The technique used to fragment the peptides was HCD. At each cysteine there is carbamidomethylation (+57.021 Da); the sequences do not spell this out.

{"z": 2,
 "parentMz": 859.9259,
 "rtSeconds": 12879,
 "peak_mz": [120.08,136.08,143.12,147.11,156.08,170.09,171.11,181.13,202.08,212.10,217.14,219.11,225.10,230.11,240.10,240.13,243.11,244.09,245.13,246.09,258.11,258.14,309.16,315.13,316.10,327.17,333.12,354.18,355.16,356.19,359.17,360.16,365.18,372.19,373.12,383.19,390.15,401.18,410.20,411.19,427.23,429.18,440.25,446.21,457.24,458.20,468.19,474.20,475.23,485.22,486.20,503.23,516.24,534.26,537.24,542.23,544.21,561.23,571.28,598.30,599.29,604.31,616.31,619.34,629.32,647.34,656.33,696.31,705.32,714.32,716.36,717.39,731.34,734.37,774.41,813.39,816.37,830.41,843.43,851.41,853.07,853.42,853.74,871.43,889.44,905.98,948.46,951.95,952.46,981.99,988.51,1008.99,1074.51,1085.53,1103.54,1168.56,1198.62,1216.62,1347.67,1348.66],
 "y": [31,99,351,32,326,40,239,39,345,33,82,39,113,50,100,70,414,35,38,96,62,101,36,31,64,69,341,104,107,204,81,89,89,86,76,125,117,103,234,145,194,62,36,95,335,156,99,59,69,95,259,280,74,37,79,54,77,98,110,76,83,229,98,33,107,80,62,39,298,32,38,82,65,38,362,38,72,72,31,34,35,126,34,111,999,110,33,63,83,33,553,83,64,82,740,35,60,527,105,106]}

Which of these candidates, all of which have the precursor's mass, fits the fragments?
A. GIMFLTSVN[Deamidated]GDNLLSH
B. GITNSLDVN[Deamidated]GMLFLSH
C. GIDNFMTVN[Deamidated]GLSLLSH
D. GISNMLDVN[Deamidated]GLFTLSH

(D)
b and y ions matched: 4 for A, 4 for B, 4 for C and 19 for D.

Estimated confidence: near certain, 99%
Ion assignments:
120.08,imm(F)
143.12,a2
156.08,y1
171.11,b2
202.08,internal-SN
217.14,internal-ML-28
225.10,y2-18
240.13,b3-18
243.11,y2
245.13,internal-ML
246.09,internal-NM
258.14,b3
333.12,internal-SNM
354.18,b4-18
355.16,b4-17
356.19,y3
359.17,internal-NML
360.16,internal-MLD
372.19,b4
446.21,internal-ISNM
457.24,y4
474.20,internal-NMLD
475.23,a5
485.22,b5-18
486.20,b5-17
503.23,b5
598.30,b6-18
599.29,b6-17
604.31,y5
616.31,b6
714.32,b7-17
717.39,y6
731.34,b7
774.41,y7
830.41,b8
851.41,parent-17^2
871.43,y8-18
889.44,y8
988.51,y9
1085.53,y10-18
1103.54,y10
1198.62,y11-18
1216.62,y11
1347.67,y12